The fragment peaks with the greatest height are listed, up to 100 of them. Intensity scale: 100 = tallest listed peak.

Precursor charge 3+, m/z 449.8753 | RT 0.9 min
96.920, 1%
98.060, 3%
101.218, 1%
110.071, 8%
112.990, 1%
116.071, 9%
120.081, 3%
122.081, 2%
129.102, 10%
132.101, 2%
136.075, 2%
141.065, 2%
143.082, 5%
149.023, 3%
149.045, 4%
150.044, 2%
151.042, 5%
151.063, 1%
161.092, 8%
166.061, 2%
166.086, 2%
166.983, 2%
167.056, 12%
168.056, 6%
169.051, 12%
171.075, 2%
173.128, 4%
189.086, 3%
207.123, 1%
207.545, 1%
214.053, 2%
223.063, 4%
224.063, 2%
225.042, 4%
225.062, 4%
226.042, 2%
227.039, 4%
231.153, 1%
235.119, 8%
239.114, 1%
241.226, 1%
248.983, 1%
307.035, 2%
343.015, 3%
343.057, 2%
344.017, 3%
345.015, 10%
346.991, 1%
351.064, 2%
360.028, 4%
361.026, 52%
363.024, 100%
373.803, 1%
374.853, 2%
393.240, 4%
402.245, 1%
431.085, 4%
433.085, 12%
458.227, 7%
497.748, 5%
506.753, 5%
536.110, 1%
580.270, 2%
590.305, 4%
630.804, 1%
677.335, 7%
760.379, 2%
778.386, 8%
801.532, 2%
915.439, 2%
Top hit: STM(ox)PHTSGMNRL
Estimated confidence: 0.99
Elemental formula: C53H90N18O19S2
Precursor error: -2.2 ppm
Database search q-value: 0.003
Protein match: Forkhead box protein O1 (FOXO1, Q12778)
Neutral mass: 1346.604 Da
Order not shown by the fragments: S1-T2, G8-M9, N10-R11
Ions assigned: 110.071 -> imm(H); 132.101 -> y1; 161.092 -> a2; 171.075 -> b2-H2O; 189.086 -> b2; 402.245 -> y3; 458.227 -> y8++; 497.748 -> y9-H2O++; 506.753 -> y9++; 580.270 -> y10++; 590.305 -> y5; 677.335 -> y6; 760.379 -> y7-H2O; 778.386 -> y7; 915.439 -> y8

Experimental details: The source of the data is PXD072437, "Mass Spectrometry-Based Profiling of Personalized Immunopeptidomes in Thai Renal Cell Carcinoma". The analysed material came from Homo sapiens. Experimental condition: material: kidney tumour tissue; clinical group: renal cell carcinoma; extract: HLA class I immunopeptides (W6/32 immunoprecipitation); fraction: 1. Note that the peptides were measured with no protease digestion. The instrument was Q Exactive HF.